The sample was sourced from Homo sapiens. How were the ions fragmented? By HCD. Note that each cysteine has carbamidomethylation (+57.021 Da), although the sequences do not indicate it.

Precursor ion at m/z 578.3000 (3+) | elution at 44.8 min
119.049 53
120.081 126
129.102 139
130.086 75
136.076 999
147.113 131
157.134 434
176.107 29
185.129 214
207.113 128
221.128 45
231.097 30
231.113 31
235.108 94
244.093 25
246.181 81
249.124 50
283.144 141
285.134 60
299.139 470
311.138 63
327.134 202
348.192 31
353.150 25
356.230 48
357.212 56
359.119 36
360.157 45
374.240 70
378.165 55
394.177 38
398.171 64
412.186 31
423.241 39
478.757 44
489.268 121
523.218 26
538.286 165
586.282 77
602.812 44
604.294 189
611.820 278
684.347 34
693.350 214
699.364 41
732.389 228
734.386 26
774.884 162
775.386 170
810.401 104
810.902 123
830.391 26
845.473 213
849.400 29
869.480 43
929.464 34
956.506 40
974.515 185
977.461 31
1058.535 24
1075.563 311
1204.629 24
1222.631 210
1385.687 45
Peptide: LAYYFTELKDDQVK
Conf.: 99%
Lower-ranked matches: -
Formula: C81H121N17O25
Mass error: +3.6 ppm
Explained intensity: 94%
Source protein: Hexokinase-1 (HK1, P19367)
Precursor neutral mass: 1731.878 Da
Labelled peaks: y(1) +K 147.113; y(2) +V 246.181; y(3) +Q 374.240; y(4) +D 489.268; y(5) +D 604.294; y(6) +K 732.389; y(7) +L 845.473; y(7)(2+) 423.241; y(8) +E 974.515; y(9) +T 1075.563; y(9)(2+) 538.286; y(10) +F 1222.631; y(10)(2+) 611.820; y(11) +Y 1385.687; y(11)(2+) 693.350; y(12)(2+) +Y 774.884; y(13)(2+) +A 810.401; b(2) +LA 185.129; b(3) +Y 348.192; y(1)-18 129.102; y(1)-17 130.086; y(3)-18 356.230; y(3)-17 357.212; y(5)-18 586.282; y(8)-18 956.506; y(8)-18(2+) 478.757; y(9)-17 1058.535; y(10)-18 1204.629; y(10)-18(2+) 602.812; y(11)-18(2+) 684.347; a(2) 157.134; int(AY-28) 207.113; int(FT-28) 221.128; int(TE) 231.097; int(FT-18) 231.113; int(AY) 235.108; int(DQ) 244.093; int(FT) 249.124; int(YF-28) 283.144; int(YY-28) 299.139; int(YF) 311.138; int(YY) 327.134; int(DDQ) 359.119; int(FTE-18) 360.157; int(FTE) 378.165; int(YFT-18) 394.177; int(AYY) 398.171; int(YFT) 412.186; immonium F 120.081; immonium Y 136.076; y(12)(2+) iso1 775.386; y(13)(2+) iso1 810.902